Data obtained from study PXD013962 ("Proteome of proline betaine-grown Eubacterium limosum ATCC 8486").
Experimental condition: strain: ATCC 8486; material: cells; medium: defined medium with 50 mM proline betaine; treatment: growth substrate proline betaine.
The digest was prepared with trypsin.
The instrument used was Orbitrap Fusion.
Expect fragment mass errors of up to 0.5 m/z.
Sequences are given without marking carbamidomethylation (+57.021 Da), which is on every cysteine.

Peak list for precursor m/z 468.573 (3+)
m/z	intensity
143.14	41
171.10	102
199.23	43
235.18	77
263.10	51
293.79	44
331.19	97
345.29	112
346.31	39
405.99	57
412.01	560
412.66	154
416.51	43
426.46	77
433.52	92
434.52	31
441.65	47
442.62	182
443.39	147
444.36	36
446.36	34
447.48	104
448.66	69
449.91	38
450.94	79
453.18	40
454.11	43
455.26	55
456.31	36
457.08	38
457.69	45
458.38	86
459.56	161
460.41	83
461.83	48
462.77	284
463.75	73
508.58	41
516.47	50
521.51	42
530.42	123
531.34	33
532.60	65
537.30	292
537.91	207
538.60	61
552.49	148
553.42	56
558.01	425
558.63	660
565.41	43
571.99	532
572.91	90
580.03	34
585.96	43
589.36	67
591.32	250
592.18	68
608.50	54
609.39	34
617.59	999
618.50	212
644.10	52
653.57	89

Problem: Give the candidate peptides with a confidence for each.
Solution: GICGADRDTIVAR
Conf.: very strong

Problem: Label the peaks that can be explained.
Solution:
345.29: y3
458.38: y4
537.30: y10 2+
617.59: y11 2+
412.01: y11 3+
171.10: b2
331.19: b3
530.42: b10 2+
143.14: a2
462.77: precursor-H2O 3+

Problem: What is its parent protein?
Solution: Carbon monoxide dehydrogenase (cooS, A0AAC9W304), residues 68 to 80 (not unique: other genes encoding it, 1).

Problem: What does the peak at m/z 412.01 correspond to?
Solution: The ion at m/z 412.01 is y11 3+, corresponding to the last 11 residues (CGADRDTIVAR), charge 3+.